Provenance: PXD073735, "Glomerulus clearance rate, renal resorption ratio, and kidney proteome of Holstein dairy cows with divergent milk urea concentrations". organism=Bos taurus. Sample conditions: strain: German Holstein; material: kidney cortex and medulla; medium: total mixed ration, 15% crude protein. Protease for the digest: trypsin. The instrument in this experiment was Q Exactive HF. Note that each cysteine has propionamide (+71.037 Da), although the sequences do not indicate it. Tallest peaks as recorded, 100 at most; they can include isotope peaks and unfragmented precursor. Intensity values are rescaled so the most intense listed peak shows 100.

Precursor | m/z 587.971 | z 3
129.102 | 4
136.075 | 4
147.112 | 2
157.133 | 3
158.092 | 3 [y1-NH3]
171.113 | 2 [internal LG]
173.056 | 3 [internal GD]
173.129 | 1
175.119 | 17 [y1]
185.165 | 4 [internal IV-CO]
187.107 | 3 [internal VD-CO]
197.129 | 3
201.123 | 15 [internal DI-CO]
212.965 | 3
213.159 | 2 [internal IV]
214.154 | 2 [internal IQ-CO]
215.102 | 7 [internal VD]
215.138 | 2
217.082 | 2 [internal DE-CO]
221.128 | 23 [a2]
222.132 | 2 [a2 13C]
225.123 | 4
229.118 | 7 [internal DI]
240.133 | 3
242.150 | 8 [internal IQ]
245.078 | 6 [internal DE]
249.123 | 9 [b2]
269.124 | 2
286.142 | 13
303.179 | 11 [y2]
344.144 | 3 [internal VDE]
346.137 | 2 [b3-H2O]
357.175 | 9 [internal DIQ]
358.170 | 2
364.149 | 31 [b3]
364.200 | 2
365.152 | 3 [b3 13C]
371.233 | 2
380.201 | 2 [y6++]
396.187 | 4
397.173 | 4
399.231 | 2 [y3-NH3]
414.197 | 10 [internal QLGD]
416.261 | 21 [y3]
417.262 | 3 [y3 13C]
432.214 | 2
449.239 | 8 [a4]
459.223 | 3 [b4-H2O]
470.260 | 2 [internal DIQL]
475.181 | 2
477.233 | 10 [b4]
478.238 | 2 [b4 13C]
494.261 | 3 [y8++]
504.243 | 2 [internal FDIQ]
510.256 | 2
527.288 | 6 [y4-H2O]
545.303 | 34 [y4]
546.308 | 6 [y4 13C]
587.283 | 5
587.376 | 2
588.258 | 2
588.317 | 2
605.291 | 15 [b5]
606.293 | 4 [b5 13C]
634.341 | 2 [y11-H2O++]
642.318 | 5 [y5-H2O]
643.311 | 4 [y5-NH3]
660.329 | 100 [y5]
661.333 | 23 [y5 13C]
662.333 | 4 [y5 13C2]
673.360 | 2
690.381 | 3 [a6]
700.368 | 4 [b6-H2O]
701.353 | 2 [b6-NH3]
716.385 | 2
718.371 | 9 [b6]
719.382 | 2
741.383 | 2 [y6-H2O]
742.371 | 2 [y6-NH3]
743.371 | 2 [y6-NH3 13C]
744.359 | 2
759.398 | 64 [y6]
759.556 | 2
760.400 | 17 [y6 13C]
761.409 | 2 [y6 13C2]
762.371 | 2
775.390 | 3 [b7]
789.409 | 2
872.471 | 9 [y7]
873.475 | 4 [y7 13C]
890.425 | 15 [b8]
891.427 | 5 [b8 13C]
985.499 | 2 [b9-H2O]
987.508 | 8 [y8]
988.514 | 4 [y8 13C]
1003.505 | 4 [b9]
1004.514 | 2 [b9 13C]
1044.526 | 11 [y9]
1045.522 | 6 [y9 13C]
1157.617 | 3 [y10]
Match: TFDIQLGDIVDEIQR
ID confidence: almost certain
Chemical formula: C77H124N20O27
Monoisotopic mass: 1760.8945 Da
Explained intensity: 88%
Protein: Peroxisomal bifunctional enzyme (EHHADH, A0AAA9SND8)
Measured neutral mass: 1760.891 Da